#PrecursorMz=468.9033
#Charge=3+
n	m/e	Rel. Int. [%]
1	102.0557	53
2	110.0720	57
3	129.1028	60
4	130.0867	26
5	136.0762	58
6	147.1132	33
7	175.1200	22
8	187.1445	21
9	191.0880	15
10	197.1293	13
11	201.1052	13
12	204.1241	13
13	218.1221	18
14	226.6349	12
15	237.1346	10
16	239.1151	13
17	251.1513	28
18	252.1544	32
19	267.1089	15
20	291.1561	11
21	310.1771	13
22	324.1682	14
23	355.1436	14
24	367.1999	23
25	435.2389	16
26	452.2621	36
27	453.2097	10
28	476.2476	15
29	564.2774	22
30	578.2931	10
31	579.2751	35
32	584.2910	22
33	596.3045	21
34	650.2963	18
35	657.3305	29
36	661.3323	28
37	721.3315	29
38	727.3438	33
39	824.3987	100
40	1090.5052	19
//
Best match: KSVHEPMQTGYK
P(correct): 99%
Formula: C61H97N17O19S; Theoretical neutral mass: 1403.6867 Da; Error: +0.9 ppm; Matched intensity: 72%; Species: Streptomyces rimosus; Observed mass: 1403.688 Da; Order not fixed by the main ion series: K1-V3, Q8-T9
Explained peaks:
- imm E, 102.0557
- imm H, 110.0720
- y1-H2O, 129.1028
- y1-NH3, 130.0867
- imm Y, 136.0762
- y1, 147.1132
- b4-NH3^2+, 218.1221
- b4^2+, 226.6349
- int(VH), 237.1346
- int(HE-CO), 239.1151
- int(HE), 267.1089
- b5^2+, 291.1561
- y2, 310.1771
- int(SVH), 324.1682
- y3, 367.1999
- b4-NH3, 435.2389
- b4, 452.2621
- int(SVHE), 453.2097
- b5-NH3, 564.2774
- y5-H2O, 578.2931
- y5-NH3, 579.2751
- y5, 596.3045
- b6-NH3, 661.3323
- y6, 727.3438
- y7, 824.3987
- y9, 1090.5052

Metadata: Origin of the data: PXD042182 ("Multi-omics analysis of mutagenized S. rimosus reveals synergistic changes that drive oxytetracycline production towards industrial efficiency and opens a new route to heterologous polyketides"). The specimen is from Streptomyces rimosus subsp. rimosus. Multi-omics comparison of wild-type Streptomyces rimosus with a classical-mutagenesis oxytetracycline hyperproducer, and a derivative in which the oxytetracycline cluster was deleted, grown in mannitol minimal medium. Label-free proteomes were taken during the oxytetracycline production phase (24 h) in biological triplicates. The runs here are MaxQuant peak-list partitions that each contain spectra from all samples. Protein digestion was performed with trypsin. Measurements were performed with Q Exactive HF as the instrument. Processing: isotope clusters collapsed and converted to charge 1; other peaks left as measured.